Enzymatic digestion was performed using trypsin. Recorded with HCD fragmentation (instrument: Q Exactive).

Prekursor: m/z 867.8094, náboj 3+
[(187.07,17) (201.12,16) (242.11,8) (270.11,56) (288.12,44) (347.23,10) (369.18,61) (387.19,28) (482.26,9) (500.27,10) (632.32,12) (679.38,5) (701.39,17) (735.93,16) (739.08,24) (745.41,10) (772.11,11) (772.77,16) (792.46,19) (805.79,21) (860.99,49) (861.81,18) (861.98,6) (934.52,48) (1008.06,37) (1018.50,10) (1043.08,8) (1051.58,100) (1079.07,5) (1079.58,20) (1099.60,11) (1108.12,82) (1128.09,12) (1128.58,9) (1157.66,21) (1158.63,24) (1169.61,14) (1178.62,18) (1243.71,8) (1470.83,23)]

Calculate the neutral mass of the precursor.
Using (m/z − 1.00728) × 3, the mass is 2600.406 Da.

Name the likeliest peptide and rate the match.
DATVLSFFHILNGAALRGEIETVK
Reliability: confident

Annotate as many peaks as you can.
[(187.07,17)[b2] (201.12,16)[int. TV] (242.11,8)[?] (270.11,56)[b3-18] (288.12,44)[b3] (347.23,10)[y3] (369.18,61)[b4-18] (387.19,28)[b4] (482.26,9)[b5-18] (500.27,10)[b5] (632.32,12)[?] (679.38,5)[y13(2+)] (701.39,17)[?] (735.93,16)[y14(2+)] (739.08,24)[?] (745.41,10)[?] (772.11,11)[y21(3+)] (772.77,16)[?] (792.46,19)[y15(2+)] (805.79,21)[y22(3+)] (860.99,49)[y16(2+)] (861.81,18)[precursor-18(3+)] (861.98,6)[?] (934.52,48)[y17(2+)] (1008.06,37)[y18(2+)] (1018.50,10)[b9] (1043.08,8)[y19-17(2+)] (1051.58,100)[y19(2+)] (1079.07,5)[?] (1079.58,20)[?] (1099.60,11)[y20-17(2+)] (1108.12,82)[y20(2+)] (1128.09,12)[b21(2+)] (1128.58,9)[?] (1157.66,21)[y21(2+)] (1158.63,24)[?] (1169.61,14)[b22-18(2+)] (1178.62,18)[b22(2+)] (1243.71,8)[y12] (1470.83,23)[y14]]